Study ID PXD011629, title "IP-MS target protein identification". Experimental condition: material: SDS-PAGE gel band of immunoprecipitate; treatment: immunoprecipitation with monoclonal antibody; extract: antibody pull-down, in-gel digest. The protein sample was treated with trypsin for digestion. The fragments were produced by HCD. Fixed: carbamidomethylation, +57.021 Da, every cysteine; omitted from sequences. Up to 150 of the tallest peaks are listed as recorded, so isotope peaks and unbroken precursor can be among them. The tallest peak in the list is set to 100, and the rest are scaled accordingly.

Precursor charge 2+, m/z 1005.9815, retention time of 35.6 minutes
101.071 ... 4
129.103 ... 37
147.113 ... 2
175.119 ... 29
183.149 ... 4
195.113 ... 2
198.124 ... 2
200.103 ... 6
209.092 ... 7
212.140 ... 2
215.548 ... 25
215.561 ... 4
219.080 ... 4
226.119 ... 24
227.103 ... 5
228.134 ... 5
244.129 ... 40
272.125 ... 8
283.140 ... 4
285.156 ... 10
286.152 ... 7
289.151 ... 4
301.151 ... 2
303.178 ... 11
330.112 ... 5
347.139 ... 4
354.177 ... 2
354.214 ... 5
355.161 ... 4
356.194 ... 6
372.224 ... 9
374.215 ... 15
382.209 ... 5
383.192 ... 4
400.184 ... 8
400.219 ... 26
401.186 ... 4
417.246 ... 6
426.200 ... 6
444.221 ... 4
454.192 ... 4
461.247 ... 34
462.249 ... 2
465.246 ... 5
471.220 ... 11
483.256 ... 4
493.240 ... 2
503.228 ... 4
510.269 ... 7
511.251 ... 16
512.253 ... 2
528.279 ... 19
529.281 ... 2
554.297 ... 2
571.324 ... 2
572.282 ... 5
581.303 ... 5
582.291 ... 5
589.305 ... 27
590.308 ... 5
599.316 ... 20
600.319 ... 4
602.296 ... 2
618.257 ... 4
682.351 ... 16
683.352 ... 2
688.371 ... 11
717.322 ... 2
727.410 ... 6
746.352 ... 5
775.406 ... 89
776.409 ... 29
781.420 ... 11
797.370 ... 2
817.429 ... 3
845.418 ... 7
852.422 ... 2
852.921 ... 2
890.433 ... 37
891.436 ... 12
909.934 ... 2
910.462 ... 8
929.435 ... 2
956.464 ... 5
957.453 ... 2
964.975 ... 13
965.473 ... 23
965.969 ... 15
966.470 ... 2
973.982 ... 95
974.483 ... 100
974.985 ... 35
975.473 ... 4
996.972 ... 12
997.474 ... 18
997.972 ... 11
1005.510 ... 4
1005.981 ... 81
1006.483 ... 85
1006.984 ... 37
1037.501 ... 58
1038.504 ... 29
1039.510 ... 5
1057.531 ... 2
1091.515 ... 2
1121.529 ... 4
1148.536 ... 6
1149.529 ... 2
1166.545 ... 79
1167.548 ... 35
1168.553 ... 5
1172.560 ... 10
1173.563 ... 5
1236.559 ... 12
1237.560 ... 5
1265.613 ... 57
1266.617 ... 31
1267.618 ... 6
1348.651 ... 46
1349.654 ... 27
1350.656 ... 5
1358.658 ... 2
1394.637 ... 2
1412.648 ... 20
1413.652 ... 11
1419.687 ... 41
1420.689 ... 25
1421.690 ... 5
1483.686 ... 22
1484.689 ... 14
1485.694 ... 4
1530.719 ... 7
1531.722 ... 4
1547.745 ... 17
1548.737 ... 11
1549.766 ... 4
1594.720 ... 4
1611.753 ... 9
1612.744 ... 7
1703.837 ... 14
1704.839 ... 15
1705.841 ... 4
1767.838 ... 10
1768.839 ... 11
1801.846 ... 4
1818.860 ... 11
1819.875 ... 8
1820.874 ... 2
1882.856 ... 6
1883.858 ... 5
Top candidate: KN[Deamidated]GVQAM[Oxidation]VEFDSVQSAQR
Match confidence: 99%
Calculated mass: 2009.9477 Da
Error: +0.4 ppm
Backbone bonds with an ion: 17 of 17
Ion assignments: 101.071 imm Q, 175.119 y1, 200.103 int. QA, 219.080 int. AM[Oxidation], 226.119 b2-H2O, 227.103 b2-NH3, 228.134 int. VQ, 244.129 b2, 272.125 int. N[Deamidated]GV, 283.140 b3-H2O, 285.156 int. GVQ, 286.152 y2-NH3, 301.151 b3, 303.178 y2, 347.139 int. QAM[Oxidation], 356.194 int. GVQA, 372.224 a4, 374.215 y3, 382.209 b4-H2O, 383.192 b4-NH3, 400.184 int. N[Deamidated]GVQ, 400.219 b4, 401.186 int. N[Deamidated]GVQ 13C, 444.221 y4-NH3, 461.247 y4, 462.249 y4 13C, 510.269 b5-H2O, 511.251 b5-NH3, 512.253 b5-NH3 13C, 528.279 b5, 529.281 b5 13C, 571.324 a6, 572.282 y5-NH3, 581.303 b6-H2O, 582.291 b6-NH3, 589.305 y5, 590.308 y5 13C, 599.316 b6, 600.319 b6 13C, 682.351 b7-CH4SO, 683.352 b7-CH4SO 13C, 688.371 y6, 746.352 b7, 775.406 y7, 776.409 y7 13C, 781.420 b8-CH4SO, 797.370 y14-H2O++, 817.429 a8, 845.418 b8, 890.433 y8, 891.436 y8 13C, 910.462 b9-CH4SO, 973.982 prec-CH4SO++, 974.483 prec-CH4SO++ 13C, 974.985 prec-CH4SO++ 13C2, 996.972 prec-H2O++, 997.474 prec-NH3++, 997.972 prec-NH3++ 13C, 1005.981 prec++, 1006.483 prec++ 13C, 1006.984 prec++ 13C2, 1037.501 y9, 1038.504 y9 13C, 1039.510 y9 13C2, 1057.531 b10-CH4SO, 1121.529 b10, 1148.536 y10-H2O, 1149.529 y10-H2O 13C, 1166.545 y10, 1167.548 y10 13C, 1168.553 y10 13C2, 1172.560 b11-CH4SO, 1173.563 b11-CH4SO 13C, 1236.559 b11, 1237.560 b11 13C, 1265.613 y11, 1266.617 y11 13C, 1267.618 y11 13C2, 1348.651 y12-CH4SO, 1349.654 y12-CH4SO 13C, 1350.656 y12-CH4SO 13C2, 1358.658 b13-CH4SO, 1394.637 y12-H2O, 1412.648 y12, 1413.652 y12 13C, 1419.687 y13-CH4SO, 1420.689 y13-CH4SO 13C, 1421.690 y13-CH4SO 13C2, 1483.686 y13, 1484.689 y13 13C, 1485.694 y13 13C2, 1547.745 y14-CH4SO, 1548.737 y14-CH4SO 13C, 1594.720 y14-NH3, 1611.753 y14, 1612.744 y14 13C, 1703.837 y16-CH4SO, 1704.839 y16-CH4SO 13C, 1705.841 y16-CH4SO 13C2, 1767.838 y16, 1768.839 y16 13C, 1818.860 y17-CH4SO, 1819.875 y17-CH4SO 13C, 1820.874 y17-CH4SO 13C2, 1882.856 y17, 1883.858 y17 13C